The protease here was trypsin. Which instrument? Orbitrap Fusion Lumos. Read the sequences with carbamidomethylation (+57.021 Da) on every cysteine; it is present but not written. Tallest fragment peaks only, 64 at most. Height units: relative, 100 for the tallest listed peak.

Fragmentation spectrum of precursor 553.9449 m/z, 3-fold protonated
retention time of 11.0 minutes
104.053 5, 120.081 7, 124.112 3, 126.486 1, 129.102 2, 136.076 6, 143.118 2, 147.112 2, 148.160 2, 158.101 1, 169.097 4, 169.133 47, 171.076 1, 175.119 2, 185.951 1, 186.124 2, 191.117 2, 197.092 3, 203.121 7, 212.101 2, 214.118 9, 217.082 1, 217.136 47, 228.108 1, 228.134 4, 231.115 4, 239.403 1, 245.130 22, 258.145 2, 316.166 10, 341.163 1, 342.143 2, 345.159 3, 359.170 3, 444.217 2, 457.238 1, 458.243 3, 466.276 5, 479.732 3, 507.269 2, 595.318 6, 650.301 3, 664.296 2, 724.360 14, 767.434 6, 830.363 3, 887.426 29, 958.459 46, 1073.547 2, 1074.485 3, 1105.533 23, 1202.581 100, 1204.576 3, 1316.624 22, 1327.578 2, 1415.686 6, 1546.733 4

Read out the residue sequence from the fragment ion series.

Precursor (3+) at m/z 553.9449: neutral mass 1658.813 Da.

y-ion ladder, read starting at the C-terminus, from H2O plus a proton (19.018):
y1 147.112: +128.094 = K
y3 466.276: +319.164 = a gap that could be R + Y
y4 595.318: +129.042 = E
y5 724.360: +129.042 = E
y6 887.426: +163.066 = Y
y7 958.459: +71.033 = A
y8 1105.533: +147.074 = F
y9 1202.581: +97.048 = P
y10 1316.624: +114.043 = N
y11 1415.686: +99.062 = V
y12 1546.733: +131.047 = M
Delta (MH+ - last y): 113.09 = L/I

With a proton (1.007) as the starting point, the b ladder from the N-terminus reads:
b2 245.130: +244.123 = a gap that could be F + P, or L/I + M
b4 458.243: +213.113 = a gap that could be G + R, or N + V

What the steps support is LMVNPFAYEE<gap 319.164>K; they leave the rest open. Each L may be isoleucine.

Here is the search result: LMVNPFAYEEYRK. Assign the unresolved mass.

Gap 319.164 -> YR (319.164)
Its calculated mass is 1658.813 Da, and the precursor gives 1658.813.

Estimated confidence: almost certain
Interpreted peaks: imm M (104.053) | imm F (120.081) | y1-H2O (129.102) | imm Y (136.076) | y1 (147.112) | VN-CO internal (186.124) | MV-CO internal (203.121) | NP internal (212.101) | VN internal (214.118) | a2 (217.136) | MV internal (231.115) | b2 (245.130) | PFA internal (316.166) | MVN internal (345.159) | NPF internal (359.170) | y6++ (444.217) | b4 (458.243) | y3 (466.276) | y7++ (479.732) | y4 (595.318) | y10-NH3++ (650.301) | y5 (724.360) | y6 (887.426) | y7 (958.459) | y8 (1105.533) | y9 (1202.581) | y10 (1316.624) | y11 (1415.686) | y12 (1546.733)